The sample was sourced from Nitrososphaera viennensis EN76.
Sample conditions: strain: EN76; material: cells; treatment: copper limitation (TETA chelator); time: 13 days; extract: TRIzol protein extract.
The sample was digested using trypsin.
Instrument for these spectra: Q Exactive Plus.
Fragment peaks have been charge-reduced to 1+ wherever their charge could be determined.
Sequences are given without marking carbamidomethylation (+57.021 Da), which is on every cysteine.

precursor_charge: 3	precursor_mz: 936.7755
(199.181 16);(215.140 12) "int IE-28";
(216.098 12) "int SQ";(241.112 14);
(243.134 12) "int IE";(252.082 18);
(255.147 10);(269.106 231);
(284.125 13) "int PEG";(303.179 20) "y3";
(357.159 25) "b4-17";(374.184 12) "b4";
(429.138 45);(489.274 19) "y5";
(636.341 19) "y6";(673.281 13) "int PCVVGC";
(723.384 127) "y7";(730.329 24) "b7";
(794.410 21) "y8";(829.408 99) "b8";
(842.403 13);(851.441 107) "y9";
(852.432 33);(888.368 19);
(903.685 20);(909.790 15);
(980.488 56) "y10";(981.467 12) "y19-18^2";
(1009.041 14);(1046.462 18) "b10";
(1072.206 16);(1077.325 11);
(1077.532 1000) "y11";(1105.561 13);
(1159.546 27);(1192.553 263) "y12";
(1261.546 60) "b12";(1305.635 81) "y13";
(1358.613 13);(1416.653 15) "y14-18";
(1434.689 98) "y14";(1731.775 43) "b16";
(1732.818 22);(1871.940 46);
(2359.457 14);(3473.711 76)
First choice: GMGKPCVVGCSQIEIDPEGASFSVAGR - 99%
Mods: only the fixed ones
Formula: C117H190N34O40S3
Theoretical neutral mass: 2807.3041 Da
Precursor mass error: +0.2 ppm
Explained intensity: 76%
Cleavages seen: 16 of 26
Observed mass: 2807.305 Da